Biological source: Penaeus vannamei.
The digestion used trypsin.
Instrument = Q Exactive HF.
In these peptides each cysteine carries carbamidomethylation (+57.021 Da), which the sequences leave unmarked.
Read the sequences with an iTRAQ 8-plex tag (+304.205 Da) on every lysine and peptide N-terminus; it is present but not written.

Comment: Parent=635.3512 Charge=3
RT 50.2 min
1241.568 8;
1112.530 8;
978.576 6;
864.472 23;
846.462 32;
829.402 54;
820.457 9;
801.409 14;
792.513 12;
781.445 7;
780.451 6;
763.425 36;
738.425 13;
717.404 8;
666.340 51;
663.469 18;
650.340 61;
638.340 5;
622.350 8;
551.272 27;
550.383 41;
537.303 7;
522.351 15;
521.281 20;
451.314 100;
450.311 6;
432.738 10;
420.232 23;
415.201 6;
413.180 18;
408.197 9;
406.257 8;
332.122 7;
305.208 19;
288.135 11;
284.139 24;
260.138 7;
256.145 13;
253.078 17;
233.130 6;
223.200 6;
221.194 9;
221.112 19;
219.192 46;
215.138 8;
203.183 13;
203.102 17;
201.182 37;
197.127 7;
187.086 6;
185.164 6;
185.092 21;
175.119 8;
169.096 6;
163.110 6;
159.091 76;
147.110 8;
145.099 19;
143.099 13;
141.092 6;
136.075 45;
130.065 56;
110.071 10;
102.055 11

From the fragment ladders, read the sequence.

From precursor m/z 635.3512 and charge 3+, the neutral mass comes to 1903.032 Da.

The y series goes from the C-terminus, and its starting value is water plus a proton (19.018):
y1 451.314: +432.296 = K(+304.21)
y2 550.383: +99.069 = V
y3 663.469: +113.086 = L/I
y4 792.513: +129.044 = E
y5 978.576: +186.063 = W
Remaining mass between the last y ion and MH+: 925.46 = an unread stretch

Beginning at a proton (1.007), read the b ions from the N-terminus:
b1 406.257: +405.250 = T with the terminal +304.21
b2 537.303: +131.046 = M
b3 666.340: +129.037 = E
b4 829.402: +163.062 = Y
b6 1112.530: +283.128 = a gap consistent with P + W
b7 1241.568: +129.038 = E
MH+ - H2O - last b ion: 644.46 = an unread stretch

b 829.402 plus y 978.576 differs from the neutral mass plus two protons by 97.07 = P

The match is TMEYPWEIVK (calculated mass 1903.037 Da). The steps do not tell L from I, so the letters chosen there are not shown by the ladders.

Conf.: 0.99
Identified fragments: 451.314 [y1+], 550.383 [y2+], 663.469 [y3+], 792.513 [y4+], 978.576 [y5+], 406.257 [b1+], 537.303 [b2+], 666.340 [b3+], 829.402 [b4+], 1112.530 [b6+], 1241.568 [b7+], 638.340 [a3+], 801.409 [a4+], 413.180 [internal PWE], 102.055 [imm E], 136.075 [imm Y], 159.091 [imm W], 305.208 [tag ion]